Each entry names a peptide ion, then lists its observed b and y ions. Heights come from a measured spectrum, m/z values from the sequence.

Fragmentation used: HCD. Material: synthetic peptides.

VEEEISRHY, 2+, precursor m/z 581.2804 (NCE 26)
182.081	9 <y1+>
229.118	99 <b2+>
319.140	21 <y2+>
358.161	25 <b3+>
402.704	5 <y6++>
422.214	2 <b7++>
467.225	100 <y7++>
475.241	11 <y3+>
487.203	28 <b4+>
490.743	58 <b8++>
531.746	94 <y8++>
562.273	70 <y4+>
600.288	6 <b5+>
675.357	46 <y5+>
687.320	1 <b6+>
804.400	38 <y6+>
843.421	24 <b7+>
933.442	90 <y7+>
980.480	10 <b8+>
1062.485	15 <y8+>

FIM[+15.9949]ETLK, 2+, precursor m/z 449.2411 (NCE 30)
147.113	28 <y1+>
260.197	15 <y2+>
261.160	12 <b2+>
361.245	13 <y3+>
375.707	11 <y6++>
408.195	4 <b3+>
490.287	13 <y4+>
537.238	1 <b4+>
637.323	100 <y5+>
750.407	32 <y6+>

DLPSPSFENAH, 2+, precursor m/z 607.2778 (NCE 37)
156.077	80 <y1+>
227.114	15 <y2+>
229.118	13 <b2+>
326.171	5 <b3+>
341.157	24 <y3+>
352.654	2 <y6++>
401.180	100 <y7++>
444.696	11 <y8++>
470.199	19 <y4+>
493.222	5 <y9++>
617.268	30 <y5+>
704.300	45 <y6+>
801.353	71 <y7+>
888.385	22 <y8+>
985.437	12 <y9+>

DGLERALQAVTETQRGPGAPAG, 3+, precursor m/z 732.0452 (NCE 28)
147.076	1 <y2+>
244.129	65 <y3+>
315.166	3 <y4+>
442.235	6 <b8++>
456.238	1 <y10++>
469.241	6 <y6+>
477.754	14 <b9++>
526.262	5 <y7+>
527.288	3 <b10++>
571.283	2 <b5+>
577.812	7 <b11++>
642.321	1 <b6+>
682.363	4 <y8+>
755.405	2 <b7+>
810.422	5 <y9+>
834.937	12 <b15++>
863.448	11 <b16++>
883.463	5 <b8+>
911.469	8 <y10+>
940.485	12 <b18++>
954.500	12 <b9+>
976.003	100 <b19++>
1040.512	5 <y11+>
1053.569	6 <b10+>
1141.560	9 <y12+>
1240.628	1 <y13+>

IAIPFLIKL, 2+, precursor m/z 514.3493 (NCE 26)
132.102	2 <y1+>
185.128	49 <b2+>
260.197	10 <y2+>
298.213	13 <b3+>
365.747	26 <y6++>
373.281	4 <y3+>
422.289	22 <y7++>
486.365	3 <y4+>
542.334	3 <b5+>
633.433	4 <y5+>
655.418	7 <b6+>
730.486	100 <y6+>
768.502	2 <b7+>
843.570	21 <y7+>
896.597	1 <b8+>
914.607	16 <y8+>